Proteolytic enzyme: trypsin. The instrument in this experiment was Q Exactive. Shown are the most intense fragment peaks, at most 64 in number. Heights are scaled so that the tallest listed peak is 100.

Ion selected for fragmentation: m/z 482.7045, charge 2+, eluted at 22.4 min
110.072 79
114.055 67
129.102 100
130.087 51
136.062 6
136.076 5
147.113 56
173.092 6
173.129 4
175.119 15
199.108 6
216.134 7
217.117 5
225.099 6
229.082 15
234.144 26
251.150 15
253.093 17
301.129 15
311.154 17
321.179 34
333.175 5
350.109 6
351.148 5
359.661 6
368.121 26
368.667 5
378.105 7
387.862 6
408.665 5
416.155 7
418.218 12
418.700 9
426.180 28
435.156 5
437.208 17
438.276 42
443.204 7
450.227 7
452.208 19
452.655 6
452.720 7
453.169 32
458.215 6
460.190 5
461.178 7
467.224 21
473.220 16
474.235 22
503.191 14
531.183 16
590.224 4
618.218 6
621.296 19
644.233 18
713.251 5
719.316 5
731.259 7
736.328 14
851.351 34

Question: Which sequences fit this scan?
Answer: [+42.0106]-ADDHYSSK
Confidence: 99%

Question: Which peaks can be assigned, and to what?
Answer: Imm-H 110.072 | b1 114.055 | y1-H2O 129.102 | y1-NH3 130.087 | Imm-Y 136.076 | y1 147.113 | y2-H2O 216.134 | y2-NH3 217.117 | internal DH-CO 225.099 | b2 229.082 | y2 234.144 | internal DH 253.093 | internal HY 301.129 | y5++ 311.154 | y3 321.179 | y6-H2O++ 359.661 | internal DDH 368.121 | y6++ 368.667 | internal DHY 416.155 | y7++ 426.180 | internal DHYS 503.191 | internal DDHY 531.183 | y5 621.296 | b5 644.233 | b6-H2O 713.251 | b6 731.259 | y6 736.328 | y7 851.351

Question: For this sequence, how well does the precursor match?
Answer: The deviation from the calculated m/z of 482.7040 is +1.1 ppm.

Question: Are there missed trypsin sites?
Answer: Missed sites: 0.